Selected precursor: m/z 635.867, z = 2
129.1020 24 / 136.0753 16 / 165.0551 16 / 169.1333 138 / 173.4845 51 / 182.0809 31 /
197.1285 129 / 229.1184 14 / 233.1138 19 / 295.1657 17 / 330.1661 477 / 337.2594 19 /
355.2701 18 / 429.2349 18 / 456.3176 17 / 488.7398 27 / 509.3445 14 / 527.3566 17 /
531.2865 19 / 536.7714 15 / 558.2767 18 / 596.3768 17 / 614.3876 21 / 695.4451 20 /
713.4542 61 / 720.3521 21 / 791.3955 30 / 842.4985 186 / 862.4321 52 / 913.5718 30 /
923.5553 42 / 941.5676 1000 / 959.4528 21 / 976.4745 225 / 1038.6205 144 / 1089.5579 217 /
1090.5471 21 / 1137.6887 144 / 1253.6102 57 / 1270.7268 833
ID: KLLTASVEVPVD
Confidence in the match: high, 99%
Chemical formula: C57H99N13O19; Protein: Protein Niban 1 (NIBAN1, Q9BZQ8); Protein positions: 714-725; Taxon: Homo sapiens
Peaks accounted for: 233.1138 is y2 +VD; 330.1661 is y3 +P; 429.2349 is y4 +V; 558.2767 is y5 +E; 355.2701 is b3 +KLL; 456.3176 is b4 +T; 527.3566 is b5 +A; 614.3876 is b6 +S; 713.4542 is b7 +V; 842.4985 is b8 +E; 941.5676 is b9 +V; 1038.6205 is b10 +P; 1137.6887 is b11 +V; 337.2594 is b3-H2O; 509.3445 is b5-H2O; 596.3768 is b6-H2O; 695.4451 is b7-H2O; 923.5553 is b9-H2O; 913.5718 is a9; 1270.7268 is parent; 169.1333 is internal VP-CO; 197.1285 is internal VP; 229.1184 is internal VE

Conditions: Sample source (organism): Homo sapiens. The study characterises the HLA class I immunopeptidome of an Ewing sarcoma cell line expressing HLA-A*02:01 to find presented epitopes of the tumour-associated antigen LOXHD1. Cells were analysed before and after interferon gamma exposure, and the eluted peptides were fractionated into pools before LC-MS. The sample: run type: fraction series; strain: SK-N-MC expressing HLA-A*02:01; material: cells; health: Ewing sarcoma; treatment: untreated; extract: HLA class I peptides (bb7.2 immunoprecipitation); fraction: 1. No protease step here; the peptides were measured undigested. Acquisition instrument: Orbitrap Fusion.